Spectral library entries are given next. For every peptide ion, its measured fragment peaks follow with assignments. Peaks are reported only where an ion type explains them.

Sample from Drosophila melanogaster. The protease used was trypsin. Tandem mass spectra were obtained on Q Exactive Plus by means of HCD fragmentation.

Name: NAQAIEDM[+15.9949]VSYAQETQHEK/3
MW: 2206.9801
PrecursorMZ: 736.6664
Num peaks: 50
157.134 9 int(AI-CO)
158.093 64 a2
172.108 7 int(AQ-CO)
185.129 7 int(AI)
186.087 46 b2
200.103 37 int(AQ)
258.145 6 y2-H2O
263.070 11 int(DM[+15.9949])
271.140 7 y4²⁺
276.155 11 y2
296.136 12 b3-H2O
297.119 31 b3-NH3
313.187 8 int(QAI)
314.146 80 b3
358.160 7 int(IED)
368.156 11 b4-NH3
374.102 16 int(EDM[+15.9949]-H2O)
385.183 49 b4
392.112 18 int(EDM[+15.9949])
413.215 25 y3
481.242 7 b5-NH3
498.268 7 b5
541.272 11 y4
610.782 16 y10²⁺
642.321 32 y5
660.316 7 y11²⁺
733.833 13 y12²⁺
759.347 8 y13-CH4SO²⁺
771.363 32 y6
791.346 41 y13²⁺
823.868 21 y14-CH4SO²⁺
846.862 30 y14-H2O²⁺
855.867 59 y14²⁺
880.413 18 y15-CH4SO²⁺
882.395 15 y7-NH3
899.421 36 y7
912.410 64 y15²⁺
915.929 31 y16-CH4SO²⁺
939.419 9 y16-NH3²⁺
947.928 73 y16²⁺
970.459 77 y8
1002.952 14 y17-H2O²⁺
1003.446 25 y17-NH3²⁺
1011.957 18 y17²⁺
1133.521 51 y9
1203.531 7 y10-NH3
1220.554 100 y10
1319.623 19 y11
1466.660 6 y12
1581.686 6 y13
Confidence: 0.99

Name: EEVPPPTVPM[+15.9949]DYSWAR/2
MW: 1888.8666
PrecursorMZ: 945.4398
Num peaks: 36
136.076 1 immonium Y
167.118 1 int(PP-CO)
169.134 1 int(VP-CO)
175.119 3 y1
195.113 3 int(PP)
197.128 1 int(VP)
231.098 1 a2
241.082 2 b2-H2O
259.093 8 b2
340.151 1 b3-H2O
358.161 2 b3
393.214 2 int(PPPT)
395.229 2 int(PPTV)
455.216 1 b4
492.282 5 int(PPPTV)
521.227 1 y8²⁺
669.812 5 y11²⁺
670.312 5 y11²⁺ iso1
682.330 4 y5
686.339 5 y12-CH4SO²⁺
709.329 1 y12-H2O²⁺
718.338 19 y12²⁺
734.865 19 y13-CH4SO²⁺
757.860 3 y13-H2O²⁺
766.864 100 y13²⁺
816.401 3 y14²⁺
849.433 2 b8
977.446 4 y8-CH4SO
1041.446 18 y8
1140.518 2 y9
1274.619 3 y11-CH4SO
1338.617 8 y11
1371.669 4 y12-CH4SO
1435.667 10 y12
1468.723 2 y13-CH4SO
1532.724 5 y13
Confidence: 0.99

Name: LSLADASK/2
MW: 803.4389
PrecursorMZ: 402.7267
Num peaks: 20
84.081 2 immonium K-NH3
86.097 100 immonium L/I
129.103 4 y1-H2O
130.086 2 y1-NH3
147.113 4 y1
173.129 21 a2
183.113 2 b2-H2O
185.129 1 int(LA)
201.124 18 b2
216.134 1 y2-H2O
234.145 7 y2
296.197 2 b3-H2O
300.156 1 int(LAD)
302.669 3 y6²⁺
305.182 6 y3
420.209 5 y4
491.247 13 y5
604.331 23 y6
673.352 2 y7-H2O
691.363 22 y7
Confidence: 0.99

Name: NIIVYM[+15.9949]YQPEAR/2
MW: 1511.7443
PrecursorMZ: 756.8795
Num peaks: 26
136.076 20 immonium Y
175.119 18 y1
185.165 10 int(IV-CO)
199.181 6 int(II-CO)
200.139 91 a2
213.160 7 int(IV)
227.175 8 int(II)
228.134 100 b2
246.156 12 y2
311.106 4 int(YM[+15.9949])
313.223 6 a3
341.219 66 b3
440.286 12 b4
472.252 53 y4
537.239 8 y8²⁺
600.310 12 y5
750.383 5 b6
763.373 29 y6
846.408 8 y7-CH4SO
910.407 23 y7
1009.474 37 y8-CH4SO
1073.473 72 y8
1108.540 25 y9-CH4SO
1172.542 51 y9
1221.622 13 y10-CH4SO
1285.622 20 y10
Confidence: 0.99